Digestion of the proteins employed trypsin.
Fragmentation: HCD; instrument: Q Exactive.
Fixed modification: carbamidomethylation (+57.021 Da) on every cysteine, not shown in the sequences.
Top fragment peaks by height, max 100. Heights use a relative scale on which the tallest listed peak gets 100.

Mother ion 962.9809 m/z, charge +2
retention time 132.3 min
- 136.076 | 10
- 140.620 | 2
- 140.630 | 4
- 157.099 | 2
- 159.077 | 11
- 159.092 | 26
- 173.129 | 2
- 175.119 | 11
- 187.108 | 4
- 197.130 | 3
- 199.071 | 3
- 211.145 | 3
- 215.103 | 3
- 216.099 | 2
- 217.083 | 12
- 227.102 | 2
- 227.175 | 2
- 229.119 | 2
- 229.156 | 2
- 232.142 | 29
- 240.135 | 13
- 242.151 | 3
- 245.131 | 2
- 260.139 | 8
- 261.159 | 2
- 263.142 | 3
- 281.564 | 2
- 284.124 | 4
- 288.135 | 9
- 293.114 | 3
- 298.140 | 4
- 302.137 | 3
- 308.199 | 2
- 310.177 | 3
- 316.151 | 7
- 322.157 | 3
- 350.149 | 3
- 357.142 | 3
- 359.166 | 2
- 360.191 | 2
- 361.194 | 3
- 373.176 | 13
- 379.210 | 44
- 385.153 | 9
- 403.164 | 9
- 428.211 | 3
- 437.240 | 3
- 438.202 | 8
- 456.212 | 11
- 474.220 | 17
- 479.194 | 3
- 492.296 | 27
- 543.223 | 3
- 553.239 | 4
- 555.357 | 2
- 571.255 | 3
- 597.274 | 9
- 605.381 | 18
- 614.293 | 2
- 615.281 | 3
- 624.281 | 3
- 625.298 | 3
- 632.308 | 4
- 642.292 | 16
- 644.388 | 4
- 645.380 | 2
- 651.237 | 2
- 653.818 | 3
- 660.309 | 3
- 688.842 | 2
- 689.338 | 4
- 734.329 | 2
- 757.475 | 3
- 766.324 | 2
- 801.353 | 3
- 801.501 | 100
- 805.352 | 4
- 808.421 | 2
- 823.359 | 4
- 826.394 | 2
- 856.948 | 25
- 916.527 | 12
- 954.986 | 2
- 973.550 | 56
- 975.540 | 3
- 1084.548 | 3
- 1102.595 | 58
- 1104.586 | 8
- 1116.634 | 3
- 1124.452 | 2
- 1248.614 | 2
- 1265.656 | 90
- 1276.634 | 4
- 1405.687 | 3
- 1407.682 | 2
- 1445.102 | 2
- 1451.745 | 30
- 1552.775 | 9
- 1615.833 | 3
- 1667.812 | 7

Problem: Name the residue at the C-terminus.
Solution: R, that is, arginine.

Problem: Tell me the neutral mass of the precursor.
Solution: Neutral mass = 2 × (m/z − 1.00728) = 1923.947 Da.

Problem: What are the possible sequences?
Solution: ASVDTWYEGDPVLLFGR
Estimated confidence: 0.99

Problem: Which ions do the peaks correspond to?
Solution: 175.119 = y1 +R; 232.142 = y2 +G; 379.210 = y3 +F; 492.296 = y4 +L; 605.381 = y5 +L; 801.501 = y7 +PV; 916.527 = y8 +D; 973.550 = y9 +G; 1102.595 = y10 +E; 1265.656 = y11 +Y; 1451.745 = y12 +W; 1552.775 = y13 +T; 1667.812 = y14 +D; 159.077 = b2 +AS; 373.176 = b4 +VD; 474.220 = b5 +T; 823.359 = b7 +WY; 1124.452 = b10 +EGD; 240.135 = b3-H2O; 456.212 = b5-H2O; 642.292 = b6-H2O; 805.352 = b7-H2O; 187.108 = internal SV; 197.130 = internal PV; 199.071 = internal DT-H2O; 215.103 = internal VD; 217.083 = internal DT; 227.175 = internal LL; 260.139 = internal TW-CO; 261.159 = internal LF; 284.124 = internal SVD-H2O; 288.135 = internal TW; 293.114 = internal YE; 298.140 = internal VDT-H2O; 302.137 = internal SVD; 316.151 = internal VDT; 322.157 = internal WY-CO; 350.149 = internal WY; 385.153 = internal DTW-H2O; 403.164 = internal DTW; 479.194 = internal WYE; 136.076 = imm(Y); 159.092 = imm(W)

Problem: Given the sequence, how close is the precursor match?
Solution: Taking 962.9756 as the calculated m/z, the error equals +5.5 ppm.

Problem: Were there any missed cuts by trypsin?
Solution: Count: 0.

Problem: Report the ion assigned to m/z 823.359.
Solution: For m/z 823.359, the assignment is b7: the first 7 residues (ASVDTWY), charge 1+.